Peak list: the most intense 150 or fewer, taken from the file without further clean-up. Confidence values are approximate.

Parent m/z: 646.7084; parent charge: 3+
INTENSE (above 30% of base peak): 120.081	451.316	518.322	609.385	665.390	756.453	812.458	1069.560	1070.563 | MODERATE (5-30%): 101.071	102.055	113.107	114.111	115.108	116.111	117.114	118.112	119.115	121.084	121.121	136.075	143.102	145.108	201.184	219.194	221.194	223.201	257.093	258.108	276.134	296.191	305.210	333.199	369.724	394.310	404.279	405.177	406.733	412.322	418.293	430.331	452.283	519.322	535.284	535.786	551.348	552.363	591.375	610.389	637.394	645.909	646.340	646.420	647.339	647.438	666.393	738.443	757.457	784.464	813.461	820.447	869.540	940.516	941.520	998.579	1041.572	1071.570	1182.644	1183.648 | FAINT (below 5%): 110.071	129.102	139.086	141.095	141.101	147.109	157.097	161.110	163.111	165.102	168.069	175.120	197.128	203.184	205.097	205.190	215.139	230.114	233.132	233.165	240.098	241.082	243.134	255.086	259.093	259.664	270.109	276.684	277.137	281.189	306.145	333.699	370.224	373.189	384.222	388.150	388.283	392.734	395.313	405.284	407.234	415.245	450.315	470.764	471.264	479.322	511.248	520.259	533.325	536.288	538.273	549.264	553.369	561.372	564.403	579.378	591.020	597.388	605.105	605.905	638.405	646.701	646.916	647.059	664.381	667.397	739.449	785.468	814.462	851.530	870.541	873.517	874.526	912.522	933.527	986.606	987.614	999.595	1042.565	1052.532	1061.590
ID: [+304.2054]-VNFFQEIFGTK[+304.2054], 90%
Modifications: an iTRAQ 8-plex tag on the N-terminus and an iTRAQ 8-plex tag on K11 | Elemental formula: C78[13C]14H140N20[15N]2O23 | Calculated monoisotopic mass: 1937.0872 Da | Mass error: +8.3 ppm | Matched intensity: 62% | Cleavages seen: 10 of 10 | From protein: Uncharacterized protein (PTTT1_LOCUS31203, A0A8J9SA88) | Order taken from the database: none
What each peak is:
451.316: y1
552.363: y2
276.684: y2 2+
609.385: y3
756.453: y4
869.540: y5
998.579: y6
404.279: b1
518.322: b2
665.390: b3
812.458: b4
940.516: b5
1069.560: b6
1182.644: b7
591.375: y3-H2O
296.191: y3-H2O 2+
738.443: y4-H2O
369.724: y4-H2O 2+
851.530: y5-H2O
1052.532: b6-NH3
637.394: a3
784.464: a4
912.522: a5
646.701: p 3+
205.097: internal FG
215.139: internal EI-CO
230.114: internal QE-CO
240.098: internal QE-H2O
243.134: internal EI
258.108: internal QE
276.134: internal FQ
306.145: internal FGT
405.177: internal FQE
101.071: imm Q
102.055: imm E
305.210: cleaved tag
113.107: reporter ion
114.111: reporter ion
115.108: reporter ion
116.111: reporter ion
117.114: reporter ion
118.112: reporter ion
119.115: reporter ion
121.121: reporter ion
277.137: internal FQ isotope
370.224: y4-H2O 2+ isotope
405.284: b1 isotope
519.322: b2 isotope
553.369: y2 isotope
610.389: y3 isotope
666.393: b3 isotope
667.397: b3 2nd isotope
739.449: y4-H2O isotope
757.457: y4 isotope
785.468: a4 isotope
813.461: b4 isotope
814.462: b4 2nd isotope
870.541: y5 isotope
941.520: b5 isotope
1070.563: b6 isotope
1071.570: b6 2nd isotope
1183.648: b7 isotope

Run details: Species of origin: Phaeodactylum tricornutum. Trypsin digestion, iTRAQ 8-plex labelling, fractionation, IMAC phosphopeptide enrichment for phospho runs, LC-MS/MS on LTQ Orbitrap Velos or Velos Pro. The sample: material: cells. Protein digestion was performed with trypsin. Measurements were performed with LTQ Orbitrap Velos as the instrument.